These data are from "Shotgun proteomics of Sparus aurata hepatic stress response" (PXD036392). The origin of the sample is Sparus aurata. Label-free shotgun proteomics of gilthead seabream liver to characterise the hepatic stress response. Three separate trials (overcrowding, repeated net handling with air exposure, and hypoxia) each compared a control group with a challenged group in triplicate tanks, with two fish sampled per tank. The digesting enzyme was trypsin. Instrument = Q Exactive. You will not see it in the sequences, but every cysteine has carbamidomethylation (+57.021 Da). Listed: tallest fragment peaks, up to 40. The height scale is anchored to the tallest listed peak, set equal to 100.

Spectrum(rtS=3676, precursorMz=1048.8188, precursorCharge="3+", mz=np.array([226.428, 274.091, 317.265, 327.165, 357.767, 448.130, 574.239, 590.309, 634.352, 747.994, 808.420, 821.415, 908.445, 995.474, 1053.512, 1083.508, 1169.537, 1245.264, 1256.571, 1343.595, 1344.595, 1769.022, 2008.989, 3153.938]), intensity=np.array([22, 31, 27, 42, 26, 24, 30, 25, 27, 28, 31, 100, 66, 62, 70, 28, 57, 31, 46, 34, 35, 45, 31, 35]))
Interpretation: PGTAPPISSSSAPSTTTSSSSSSSSSPSGLYER
Est. probability: 0.90
PTMs: none; Formula: C128H206N36O56; Calculated mass: 3143.4378 Da; Precursor error: -1.0 ppm; Bonds covered: 10 of 32; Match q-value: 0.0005; From protein: Bifunctional glutamate/proline--tRNA ligase (EPRS1, A0A671YUF6); Residues: 880-912; Organism: Sparus aurata
Peak identities: 327.165 -> b4+; 634.352 -> b7+; 808.420 -> b9+; 821.415 -> y7+; 908.445 -> y8+; 995.474 -> y9+; 1053.512 -> b12+; 1169.537 -> y11+; 1256.571 -> y12+; 1343.595 -> y13+; 1344.595 -> y13+ isotope